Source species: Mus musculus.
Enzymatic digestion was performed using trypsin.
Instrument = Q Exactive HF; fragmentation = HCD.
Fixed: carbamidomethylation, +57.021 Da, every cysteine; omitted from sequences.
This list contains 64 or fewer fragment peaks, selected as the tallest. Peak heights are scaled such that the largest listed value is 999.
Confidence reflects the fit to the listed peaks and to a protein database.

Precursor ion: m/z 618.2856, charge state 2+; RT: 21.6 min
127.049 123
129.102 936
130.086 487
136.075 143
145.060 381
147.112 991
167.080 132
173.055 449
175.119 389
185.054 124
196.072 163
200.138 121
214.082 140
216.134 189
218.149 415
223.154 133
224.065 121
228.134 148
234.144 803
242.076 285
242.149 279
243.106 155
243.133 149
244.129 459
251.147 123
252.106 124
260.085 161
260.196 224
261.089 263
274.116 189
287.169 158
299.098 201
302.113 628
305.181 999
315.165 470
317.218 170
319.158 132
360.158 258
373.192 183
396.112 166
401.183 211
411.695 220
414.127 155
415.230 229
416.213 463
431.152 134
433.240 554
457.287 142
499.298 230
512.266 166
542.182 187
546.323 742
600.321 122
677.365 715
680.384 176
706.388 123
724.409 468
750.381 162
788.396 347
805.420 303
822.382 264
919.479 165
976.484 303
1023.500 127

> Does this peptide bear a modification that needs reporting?
No, none to report.

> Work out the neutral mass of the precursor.
Computed: 1234.557 Da. Method: (m/z − 1.00728) × 2.

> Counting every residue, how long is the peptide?
It has 12 residues.

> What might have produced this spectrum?
DGSGNQMLQASK
Estimated probability: 0.99

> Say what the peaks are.
129.102 y1-H2O
130.086 y1-NH3
145.060 a2
147.112 y1
173.055 b2
216.134 y2-H2O
234.144 y2
242.076 b3-H2O
242.149 internal LQ
243.106 internal NQ
260.085 b3
287.169 y3-H2O
299.098 b4-H2O
305.181 y3
373.192 internal QML
414.127 b5-NH3
415.230 y4-H2O
416.213 y4-NH3
431.152 b5
433.240 y4
542.182 b6-NH3
546.323 y5
677.365 y6
788.396 y7-NH3
805.420 y7
976.484 y9

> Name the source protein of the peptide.
Isoform 2 of Intermembrane lipid transfer protein VPS13A (Vps13a, Q5H8C4-2), residues 3047 to 3058; the same sequence is also encoded elsewhere (other genes: 1).

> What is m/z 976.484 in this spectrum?
The m/z 976.484 peak is y9, meaning the last 9 residues (GNQMLQASK), charge 1+.

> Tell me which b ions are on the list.
b2, b3 and b5.